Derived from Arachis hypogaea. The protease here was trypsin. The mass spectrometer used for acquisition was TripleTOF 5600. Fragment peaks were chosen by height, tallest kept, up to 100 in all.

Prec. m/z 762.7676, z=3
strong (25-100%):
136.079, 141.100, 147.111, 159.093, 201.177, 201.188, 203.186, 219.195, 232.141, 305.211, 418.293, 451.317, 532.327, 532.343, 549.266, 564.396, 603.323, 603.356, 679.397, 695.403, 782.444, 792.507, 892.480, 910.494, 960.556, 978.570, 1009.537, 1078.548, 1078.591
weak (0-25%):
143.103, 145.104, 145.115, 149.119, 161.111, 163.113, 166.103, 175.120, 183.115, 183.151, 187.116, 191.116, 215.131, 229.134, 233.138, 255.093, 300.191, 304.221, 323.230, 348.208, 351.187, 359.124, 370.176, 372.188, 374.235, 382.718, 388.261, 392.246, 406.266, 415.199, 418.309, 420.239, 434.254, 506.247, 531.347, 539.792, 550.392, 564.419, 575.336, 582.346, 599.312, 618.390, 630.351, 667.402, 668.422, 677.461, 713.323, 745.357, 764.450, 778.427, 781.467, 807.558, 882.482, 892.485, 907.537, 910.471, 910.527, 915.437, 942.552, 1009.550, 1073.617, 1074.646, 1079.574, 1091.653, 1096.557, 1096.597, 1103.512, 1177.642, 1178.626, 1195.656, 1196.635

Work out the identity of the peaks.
[(451.317, "y1 +K[iTRAQ8plex]"), (564.396, "y2 +L"), (792.507, "y4 +DI"), (907.537, "y5 +D"), (978.570, "y6 +A"), (1091.653, "y7 +L"), (418.293, "b1 +[iTRAQ8plex]-L"), (532.343, "b2 +N"), (695.403, "b3 +Y"), (782.444, "b4 +S"), (910.494, "b5 +Q"), (1009.550, "b6 +V"), (1096.597, "b7 +S"), (1195.656, "b8 +V"), (960.556, "y6-H2O"), (1074.646, "y7-NH3"), (892.485, "b5-H2O"), (1078.591, "b7-H2O"), (1079.574, "b7-NH3"), (1177.642, "b8-H2O"), (1178.626, "b8-NH3"), (667.402, "a3"), (300.191, "internal SVL"), (305.211, "tag ion")]

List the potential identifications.
1. [iTRAQ8plex]-LNYSQVSVLADDILK[iTRAQ8plex] | confident, 99%

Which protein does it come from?
ATP synthase subunit gamma (Ahy_A10g047851, A0A445B3M2), residues 173 to 187; the same sequence is also encoded elsewhere (other genes: 1).

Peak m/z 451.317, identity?
The signal at m/z 451.317 is annotated y1: the last residue (K), charge 1+.

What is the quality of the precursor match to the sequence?
The calculated m/z is 762.7770, so the error is -12.3 ppm.

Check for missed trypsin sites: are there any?
Zero.